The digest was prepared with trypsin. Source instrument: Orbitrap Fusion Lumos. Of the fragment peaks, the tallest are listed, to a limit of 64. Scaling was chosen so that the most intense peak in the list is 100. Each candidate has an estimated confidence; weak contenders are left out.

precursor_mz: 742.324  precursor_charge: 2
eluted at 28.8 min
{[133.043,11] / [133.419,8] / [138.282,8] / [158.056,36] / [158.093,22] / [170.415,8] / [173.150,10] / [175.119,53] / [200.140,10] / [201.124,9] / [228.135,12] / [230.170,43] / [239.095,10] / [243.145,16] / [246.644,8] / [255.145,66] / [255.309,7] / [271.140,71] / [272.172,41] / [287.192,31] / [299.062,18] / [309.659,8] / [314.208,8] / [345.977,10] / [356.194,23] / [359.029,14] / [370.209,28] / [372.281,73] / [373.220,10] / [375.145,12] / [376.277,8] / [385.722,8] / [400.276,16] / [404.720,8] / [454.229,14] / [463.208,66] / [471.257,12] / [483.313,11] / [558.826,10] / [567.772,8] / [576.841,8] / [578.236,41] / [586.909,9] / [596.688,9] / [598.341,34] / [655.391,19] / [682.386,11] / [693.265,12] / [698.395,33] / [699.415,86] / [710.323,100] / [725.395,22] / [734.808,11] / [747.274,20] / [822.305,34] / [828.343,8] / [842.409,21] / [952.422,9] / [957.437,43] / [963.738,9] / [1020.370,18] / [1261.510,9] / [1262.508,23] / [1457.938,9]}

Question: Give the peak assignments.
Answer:
- Imm-C(cam), 133.043
- y1-NH3, 158.093
- y1, 175.119
- tag ion, 230.170
- b1, 287.192
- a2, 372.281
- y3-NH3, 375.145
- b2, 400.276
- y4, 463.208
- b3-CH4SO, 483.313
- y5, 578.236
- b4-CH4SO, 598.341
- y6, 693.265
- prec-CH4SO++, 710.323
- y7, 822.305
- b6-CH4SO, 842.409
- b7-CH4SO, 957.437
- y9-CH4SO, 1020.370

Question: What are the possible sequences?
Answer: (tmt)-GIM(ox)DEDDAC(cam)GR (almost certain)

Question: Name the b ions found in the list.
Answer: b1 and b2.

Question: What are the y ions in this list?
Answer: y1, y4, y5, y6 and y7.